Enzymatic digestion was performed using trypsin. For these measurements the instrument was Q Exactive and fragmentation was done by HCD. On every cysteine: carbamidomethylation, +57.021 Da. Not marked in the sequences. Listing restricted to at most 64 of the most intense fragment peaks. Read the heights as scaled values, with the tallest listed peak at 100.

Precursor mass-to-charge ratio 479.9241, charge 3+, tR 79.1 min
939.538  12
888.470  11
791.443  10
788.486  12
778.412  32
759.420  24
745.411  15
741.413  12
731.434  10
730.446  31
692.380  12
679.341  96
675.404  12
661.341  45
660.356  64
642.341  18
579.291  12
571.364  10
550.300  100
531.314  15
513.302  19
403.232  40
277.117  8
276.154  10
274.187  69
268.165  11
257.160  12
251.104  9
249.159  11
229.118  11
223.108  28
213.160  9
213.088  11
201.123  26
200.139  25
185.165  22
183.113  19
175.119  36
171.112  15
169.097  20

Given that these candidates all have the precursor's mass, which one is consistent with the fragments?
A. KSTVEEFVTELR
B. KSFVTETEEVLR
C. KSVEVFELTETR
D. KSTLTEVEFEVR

Choice D, KSTLTEVEFEVR.

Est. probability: 0.99
Ions assigned:
mz,ion
175.119,y1
274.187,y2
403.232,y3
550.300,y4
679.341,y5
778.412,y6
531.314,b5
660.356,b6
759.420,b7
888.470,b8
257.160,y2-NH3
513.302,b5-H2O
642.341,b6-H2O
741.413,b7-H2O
731.434,a7
201.123,int(EV-CO)
229.118,int(EV)
277.117,int(EF)